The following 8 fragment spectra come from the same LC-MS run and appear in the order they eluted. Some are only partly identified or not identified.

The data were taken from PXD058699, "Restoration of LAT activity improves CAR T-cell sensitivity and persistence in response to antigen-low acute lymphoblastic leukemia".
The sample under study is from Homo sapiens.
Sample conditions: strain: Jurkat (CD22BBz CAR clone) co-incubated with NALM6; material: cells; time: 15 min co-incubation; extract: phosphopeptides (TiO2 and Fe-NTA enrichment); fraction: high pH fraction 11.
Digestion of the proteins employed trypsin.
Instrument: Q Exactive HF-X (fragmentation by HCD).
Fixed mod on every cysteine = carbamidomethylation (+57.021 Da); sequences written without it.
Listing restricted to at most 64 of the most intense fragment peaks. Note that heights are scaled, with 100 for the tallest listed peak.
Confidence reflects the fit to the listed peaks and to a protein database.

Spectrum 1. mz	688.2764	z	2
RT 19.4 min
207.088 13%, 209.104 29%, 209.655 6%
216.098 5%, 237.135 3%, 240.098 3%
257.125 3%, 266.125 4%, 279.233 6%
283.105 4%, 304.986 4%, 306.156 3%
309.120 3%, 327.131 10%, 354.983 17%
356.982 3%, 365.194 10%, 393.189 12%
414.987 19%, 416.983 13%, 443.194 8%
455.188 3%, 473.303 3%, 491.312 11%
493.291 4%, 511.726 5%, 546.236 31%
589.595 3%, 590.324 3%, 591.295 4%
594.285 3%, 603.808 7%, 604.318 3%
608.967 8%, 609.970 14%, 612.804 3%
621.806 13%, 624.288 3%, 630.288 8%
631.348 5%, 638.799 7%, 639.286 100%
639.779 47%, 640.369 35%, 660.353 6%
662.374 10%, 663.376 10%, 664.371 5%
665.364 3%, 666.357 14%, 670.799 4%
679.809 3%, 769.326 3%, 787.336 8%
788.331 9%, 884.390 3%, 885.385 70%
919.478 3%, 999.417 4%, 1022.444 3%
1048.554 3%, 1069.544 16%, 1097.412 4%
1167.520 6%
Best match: SVS[Phospho]HPGSCSSER[Label:13C(6)]
How sure: possible, 55%
Alternative assignments: S[Phospho]VSHPGSCSSER[Label:13C(6)] (unlikely, 5%); something else (possible, 40%)
Peak labels for the leading candidate: 788.331 [y7]; 885.385 [y8]; 443.194 [y8++]; 1022.444 [y9]; 511.726 [y9++]; 546.236 [y10-H3PO4++]; 393.189 [b4-H3PO4]; 639.286 [precursor-H3PO4++]

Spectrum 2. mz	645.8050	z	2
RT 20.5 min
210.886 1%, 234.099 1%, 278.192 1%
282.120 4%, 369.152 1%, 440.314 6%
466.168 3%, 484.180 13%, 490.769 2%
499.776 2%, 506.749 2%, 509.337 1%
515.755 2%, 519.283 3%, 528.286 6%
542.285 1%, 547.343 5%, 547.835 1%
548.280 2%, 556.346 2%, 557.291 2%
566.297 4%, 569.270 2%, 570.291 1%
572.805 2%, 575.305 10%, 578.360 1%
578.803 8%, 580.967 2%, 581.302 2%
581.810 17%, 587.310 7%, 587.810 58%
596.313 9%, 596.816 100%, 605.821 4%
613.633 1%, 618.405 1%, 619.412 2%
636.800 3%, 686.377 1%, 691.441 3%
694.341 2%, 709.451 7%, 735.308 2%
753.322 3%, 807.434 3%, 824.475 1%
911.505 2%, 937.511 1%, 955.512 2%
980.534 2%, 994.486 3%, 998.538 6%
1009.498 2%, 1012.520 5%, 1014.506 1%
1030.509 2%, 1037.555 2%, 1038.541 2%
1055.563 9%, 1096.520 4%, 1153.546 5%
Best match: HGSSDISS[Phospho]PR[Label:13C(6)]R[Label:13C(6)]
How sure: probable, 90%
Alternative assignments: HGSSDIS[Phospho]SPR[Label:13C(6)]R[Label:13C(6)] (unlikely, 10%)
Mods: phosphorylation on S8, a heavy SILAC label on R10 and a heavy SILAC label on R11
Precursor mass error: +3.0 ppm
From protein: BUD13 homolog (BUD13, Q9BRD0)
Organism: Homo sapiens
Peak labels for the leading candidate: 440.314 [y3]; 694.341 [y5]; 807.434 [y6]; 1009.498 [y8]; 1096.520 [y9]; 1153.546 [y10]; 282.120 [b3]; 369.152 [b4]; 484.180 [b5]; 509.337 [y4-H3PO4]; 709.451 [y6-H3PO4]; 824.475 [y7-H3PO4]; 911.505 [y8-H3PO4]; 998.538 [y9-H3PO4]; 499.776 [y9-H3PO4++]; 1055.563 [y10-H3PO4]; 528.286 [y10-H3PO4++]; 466.168 [b5-H2O]; 753.322 [b8-H3PO4]; 506.749 [b10-H3PO4++]; 596.816 [precursor-H3PO4++]; 636.800 [precursor-H2O++]

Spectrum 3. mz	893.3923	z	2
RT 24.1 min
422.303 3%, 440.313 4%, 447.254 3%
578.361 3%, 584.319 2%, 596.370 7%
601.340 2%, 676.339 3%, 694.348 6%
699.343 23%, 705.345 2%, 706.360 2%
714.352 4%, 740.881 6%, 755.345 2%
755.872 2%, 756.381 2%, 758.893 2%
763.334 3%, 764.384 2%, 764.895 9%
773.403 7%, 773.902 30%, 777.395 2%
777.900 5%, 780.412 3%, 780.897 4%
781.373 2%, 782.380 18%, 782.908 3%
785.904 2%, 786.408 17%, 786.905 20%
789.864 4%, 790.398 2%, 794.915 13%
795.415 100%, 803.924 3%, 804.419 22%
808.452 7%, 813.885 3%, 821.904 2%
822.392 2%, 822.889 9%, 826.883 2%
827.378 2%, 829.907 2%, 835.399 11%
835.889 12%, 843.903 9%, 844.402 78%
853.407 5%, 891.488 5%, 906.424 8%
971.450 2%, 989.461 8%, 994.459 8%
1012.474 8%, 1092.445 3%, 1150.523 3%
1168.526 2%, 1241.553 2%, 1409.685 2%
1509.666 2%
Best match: HFR[Label:13C(6)]HDT[Phospho]PDSS[Phospho]PR[Label:13C(6)]R[Label:13C(6)]
How sure: probable, 85%
Alternative assignments: HFR[Label:13C(6)]HDT[Phospho]PDS[Phospho]SPR[Label:13C(6)]R[Label:13C(6)] (unlikely, 10%)
Mods: a heavy SILAC label on R3, phosphorylation on T6, phosphorylation on S10, a heavy SILAC label on R12 and a heavy SILAC label on R13
Precursor mass error: +3.2 ppm
From protein: BUD13 homolog (BUD13, Q9BRD0)
Organism: Homo sapiens
Peak labels for the leading candidate: 440.313 [y3]; 694.348 [y5]; 906.424 [y7]; 447.254 [b3]; 584.319 [b4]; 699.343 [b5]; 1092.445 [b8]; 422.303 [y3-H2O]; 596.370 [y5-H3PO4]; 676.339 [y5-H2O]; 808.452 [y7-H3PO4]; 989.461 [y8-H3PO4]; 1241.553 [y10-H3PO4]; 782.380 [b6-H3PO4]; 994.459 [b8-H3PO4]; 844.402 [precursor-H3PO4++]

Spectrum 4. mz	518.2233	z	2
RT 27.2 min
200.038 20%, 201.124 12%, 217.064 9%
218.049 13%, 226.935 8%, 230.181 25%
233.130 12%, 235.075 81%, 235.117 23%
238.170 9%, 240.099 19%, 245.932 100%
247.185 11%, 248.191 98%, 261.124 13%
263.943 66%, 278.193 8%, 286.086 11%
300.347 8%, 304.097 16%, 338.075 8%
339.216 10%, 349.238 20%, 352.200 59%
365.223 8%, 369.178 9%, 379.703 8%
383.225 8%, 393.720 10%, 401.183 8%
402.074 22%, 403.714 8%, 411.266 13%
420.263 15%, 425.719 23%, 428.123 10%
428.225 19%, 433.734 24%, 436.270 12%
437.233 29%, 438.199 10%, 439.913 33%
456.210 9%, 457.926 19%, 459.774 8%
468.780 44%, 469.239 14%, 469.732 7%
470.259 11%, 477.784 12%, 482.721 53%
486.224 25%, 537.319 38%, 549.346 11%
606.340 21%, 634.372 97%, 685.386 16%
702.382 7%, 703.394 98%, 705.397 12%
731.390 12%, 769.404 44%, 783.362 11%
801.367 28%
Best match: SM[Oxidation]S[Phospho]PTSTPK[Label:2H(4)]
How sure: confident, 99%
Mods: oxidation on M2, phosphorylation on S3 and a SILAC label on K9
Precursor mass error: +2.6 ppm
From protein: Pre-mRNA cleavage complex 2 protein Pcf11 (PCF11, O94913)
Organism: Homo sapiens
Peak labels: 248.191 [y2]; 349.238 [y3]; 436.270 [y4]; 537.319 [y5]; 634.372 [y6]; 801.367 [y7]; 235.075 [b2]; 402.074 [b3]; 230.181 [y2-H2O]; 703.394 [y7-H3PO4]; 783.362 [y7-H2O]; 352.200 [y7-H3PO4++]; 425.719 [y8-H3PO4++]; 217.064 [b2-H2O]; 304.097 [b3-H3PO4]; 338.075 [b3-CH4SO]; 469.239 [precursor-H3PO4++]; 486.224 [precursor-CH4SO++]

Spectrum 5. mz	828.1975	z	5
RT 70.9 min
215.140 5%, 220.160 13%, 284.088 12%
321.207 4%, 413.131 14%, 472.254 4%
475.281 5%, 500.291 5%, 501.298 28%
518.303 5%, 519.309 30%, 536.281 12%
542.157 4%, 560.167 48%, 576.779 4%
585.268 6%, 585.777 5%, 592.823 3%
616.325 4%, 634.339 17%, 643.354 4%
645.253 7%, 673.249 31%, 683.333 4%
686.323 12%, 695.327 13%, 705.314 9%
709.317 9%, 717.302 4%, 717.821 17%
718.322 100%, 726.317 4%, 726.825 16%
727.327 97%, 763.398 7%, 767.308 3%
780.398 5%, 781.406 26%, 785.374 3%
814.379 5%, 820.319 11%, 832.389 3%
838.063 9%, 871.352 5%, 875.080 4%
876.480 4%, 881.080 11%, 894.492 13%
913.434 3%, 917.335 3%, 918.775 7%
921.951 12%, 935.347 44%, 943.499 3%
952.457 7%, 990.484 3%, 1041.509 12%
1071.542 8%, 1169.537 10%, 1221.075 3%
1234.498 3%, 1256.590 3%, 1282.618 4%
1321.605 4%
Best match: VER[Label:13C(6)]LSS[Phospho]GPEQITLEASSTEGHPGAPSPQHTDQTEAFQK[Label:2H(4)]
How sure: possible, 45%
Alternative assignments: VER[Label:13C(6)]LS[Phospho]SGPEQITLEASSTEGHPGAPSPQHTDQTEAFQK[Label:2H(4)] (possible, 40%)
From protein: Pyridoxal-dependent decarboxylase domain-containing protein 1 (PDXDC1, Q6P996)
Organism: Homo sapiens
Peak labels for the leading candidate: 1071.542 [y9]; 921.951 [y17++]; 990.484 [y18++]; 785.374 [y22+++]; 1221.075 [y23++]; 814.379 [y23+++]; 1256.590 [y24++]; 838.063 [y24+++]; 881.080 [y25+++]; 918.775 [y26+++]; 952.457 [y27+++]; 1169.537 [b10]; 585.268 [b10++]; 1282.618 [b11]; 913.434 [y17-NH3++]; 943.499 [b9-H3PO4]; 472.254 [b9-H3PO4++]; 536.281 [b10-H3PO4++]; 592.823 [b11-H3PO4++]; 643.354 [b12-H3PO4++]; 683.333 [b12-H2O++]

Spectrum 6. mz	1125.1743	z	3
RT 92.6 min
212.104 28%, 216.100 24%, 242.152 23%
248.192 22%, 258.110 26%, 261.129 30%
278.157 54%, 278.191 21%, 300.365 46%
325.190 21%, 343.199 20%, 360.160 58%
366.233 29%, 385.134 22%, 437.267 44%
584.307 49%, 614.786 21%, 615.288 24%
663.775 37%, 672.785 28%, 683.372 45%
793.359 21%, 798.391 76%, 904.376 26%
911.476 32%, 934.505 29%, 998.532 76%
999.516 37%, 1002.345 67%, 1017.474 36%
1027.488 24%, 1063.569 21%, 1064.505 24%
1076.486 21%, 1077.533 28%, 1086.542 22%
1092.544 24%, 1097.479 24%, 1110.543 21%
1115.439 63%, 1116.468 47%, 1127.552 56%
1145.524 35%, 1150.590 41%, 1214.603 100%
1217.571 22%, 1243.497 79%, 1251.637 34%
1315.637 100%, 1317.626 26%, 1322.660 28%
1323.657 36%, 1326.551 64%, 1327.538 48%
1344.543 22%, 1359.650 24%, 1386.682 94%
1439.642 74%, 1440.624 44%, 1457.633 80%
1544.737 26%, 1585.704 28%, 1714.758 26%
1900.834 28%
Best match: DR[Label:13C(6)]PSES[Phospho]DELQTIQEDSAATSESLDVM[Oxidation]ASQK[Label:2H(4)]
How sure: possible, 60%
Alternative assignments: DR[Label:13C(6)]PS[Phospho]ESDELQTIQEDSAATSESLDVM[Oxidation]ASQK[Label:2H(4)] (possible, 40%)
From protein: Myelin basic protein (MBP, P02686)
Organism: Homo sapiens
Peak labels for the leading candidate: 366.233 [y3]; 437.267 [y4]; 584.307 [y5]; 683.372 [y6]; 798.391 [y7]; 911.476 [y8]; 998.532 [y9]; 1127.552 [y10]; 1214.603 [y11]; 1315.637 [y12]; 1386.682 [y13]; 1544.737 [y15]; 278.157 [b2]; 1002.345 [b8]; 1115.439 [b9]; 1243.497 [b10]; 1344.543 [b11]; 672.785 [b11++]; 1457.633 [b12]; 1585.704 [b13]; 793.359 [b13++]; 1714.758 [b14]; 1063.569 [y10-CH4SO]; 1110.543 [y10-NH3]; 1150.590 [y11-CH4SO]; 1251.637 [y12-CH4SO]; 261.129 [b2-NH3]; 904.376 [b8-H3PO4]; 1017.474 [b9-H3PO4]; 1145.524 [b10-H3PO4]; 1326.551 [b11-H2O]; 1327.538 [b11-NH3]; 663.775 [b11-H2O++]; 1359.650 [b12-H3PO4]; 1439.642 [b12-H2O]; 1440.624 [b12-NH3]; 216.100 [int(SQ)]; 242.152 [int(LQ)]; 258.110 [int(QE)]; 325.190 [int(LQT-H2O)]; 343.199 [int(LQT)]

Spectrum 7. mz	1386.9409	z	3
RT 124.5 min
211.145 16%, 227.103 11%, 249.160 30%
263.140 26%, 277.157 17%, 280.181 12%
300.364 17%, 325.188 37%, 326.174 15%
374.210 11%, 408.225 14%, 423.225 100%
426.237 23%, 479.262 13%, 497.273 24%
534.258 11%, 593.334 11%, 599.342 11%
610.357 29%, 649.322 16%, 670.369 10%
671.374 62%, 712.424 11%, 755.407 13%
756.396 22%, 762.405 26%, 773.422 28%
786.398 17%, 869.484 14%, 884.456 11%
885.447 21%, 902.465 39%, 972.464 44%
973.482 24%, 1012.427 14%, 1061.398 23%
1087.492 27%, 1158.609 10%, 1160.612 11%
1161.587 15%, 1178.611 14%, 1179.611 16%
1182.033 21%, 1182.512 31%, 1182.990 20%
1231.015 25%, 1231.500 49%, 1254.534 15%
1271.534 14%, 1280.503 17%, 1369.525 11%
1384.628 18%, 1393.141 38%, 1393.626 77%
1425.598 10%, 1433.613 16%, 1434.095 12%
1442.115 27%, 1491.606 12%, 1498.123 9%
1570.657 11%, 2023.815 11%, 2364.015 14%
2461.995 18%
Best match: YLPLNTALYEPPLDPELPALDS[Phospho]DGDS[Phospho]DDGEDGR[Label:13C(6)]GDEK[Label:2H(4)]
How sure: probable, 90%
Mods: phosphorylation on S22, phosphorylation on S26, a heavy SILAC label on R33 and a SILAC label on K37
Precursor mass error: +5.0 ppm
From protein: PHD finger protein 10 (PHF10, Q8WUB8)
Organism: Homo sapiens
Peak labels: 280.181 [y2]; 671.374 [y6]; 786.398 [y7]; 972.464 [y9]; 1087.492 [y10]; 1369.525 [y12]; 277.157 [b2]; 374.210 [b3]; 773.422 [b7]; 1178.611 [b10]; 1271.534 [y12-H3PO4]; 1231.015 [y23-H3PO4++]; 1442.115 [y27-H3PO4++]; 755.407 [b7-H2O]; 756.396 [b7-NH3]; 869.484 [b8-NH3]; 1160.612 [b10-H2O]; 1161.587 [b10-NH3]; 249.160 [a2]; 325.188 [int(PLN)]; 326.174 [int(PLD)]; 423.225 [int(PPLD)]; 426.237 [int(PLNT)]; 497.273 [int(PLNTA)]; 610.357 [int(PLNTAL)]; 649.322 [int(PPLDPE)]; 1179.611 [b10 isotope]

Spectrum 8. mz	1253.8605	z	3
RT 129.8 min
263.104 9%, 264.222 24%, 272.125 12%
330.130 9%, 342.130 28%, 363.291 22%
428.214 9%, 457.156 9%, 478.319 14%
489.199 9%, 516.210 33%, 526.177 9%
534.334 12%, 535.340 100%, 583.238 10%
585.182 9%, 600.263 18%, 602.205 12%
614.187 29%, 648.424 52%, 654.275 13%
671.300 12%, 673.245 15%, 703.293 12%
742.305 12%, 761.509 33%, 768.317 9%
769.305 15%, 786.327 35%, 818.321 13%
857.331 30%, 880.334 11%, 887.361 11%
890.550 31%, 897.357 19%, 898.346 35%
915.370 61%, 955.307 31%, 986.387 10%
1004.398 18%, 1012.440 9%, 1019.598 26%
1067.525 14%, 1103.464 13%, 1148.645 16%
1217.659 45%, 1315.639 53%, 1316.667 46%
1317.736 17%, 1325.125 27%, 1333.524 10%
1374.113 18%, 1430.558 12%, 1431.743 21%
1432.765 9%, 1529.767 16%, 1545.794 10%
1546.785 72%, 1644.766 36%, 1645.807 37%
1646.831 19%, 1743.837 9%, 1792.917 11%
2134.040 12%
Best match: ALENGDADEPSFS[Phospho]DPEDFVDDVS[Phospho]EEELLGDVLK[Label:2H(4)]
How sure: likely, 70%
Alternative assignments: ALENGDADEPS[Phospho]FSDPEDFVDDVS[Phospho]EEELLGDVLK[Label:2H(4)] (unlikely, 30%)
From protein: Eukaryotic translation initiation factor 3 subunit B (EIF3B, P55884)
Organism: Homo sapiens
Peak labels for the leading candidate: 264.222 [y2]; 363.291 [y3]; 478.319 [y4]; 535.340 [y5]; 648.424 [y6]; 761.509 [y7]; 890.550 [y8]; 1019.598 [y9]; 1148.645 [y10]; 1315.639 [y11]; 1644.766 [y14]; 1743.837 [y15]; 428.214 [b4]; 600.263 [b6]; 671.300 [b7]; 786.327 [b8]; 915.370 [b9]; 1217.659 [y11-H3PO4]; 1431.743 [y13-H3PO4]; 1546.785 [y14-H3PO4]; 1792.917 [y16-H3PO4]; 2134.040 [y19-H3PO4]; 1067.525 [y19-H3PO4++]; 1374.113 [y24-H3PO4++]; 583.238 [b6-NH3]; 654.275 [b7-NH3]; 768.317 [b8-H2O]; 769.305 [b8-NH3]; 897.357 [b9-H2O]; 898.346 [b9-NH3]; 263.104 [int(DF)]; 272.125 [int(GDV)]; 330.130 [int(VDD)]; 342.130 [int(DEP)]; 457.156 [int(DPED)]; 489.199 [int(PEDF)]; 614.187 [int(PSFS[Phospho]D)]; 703.293 [int(PEDFVD)]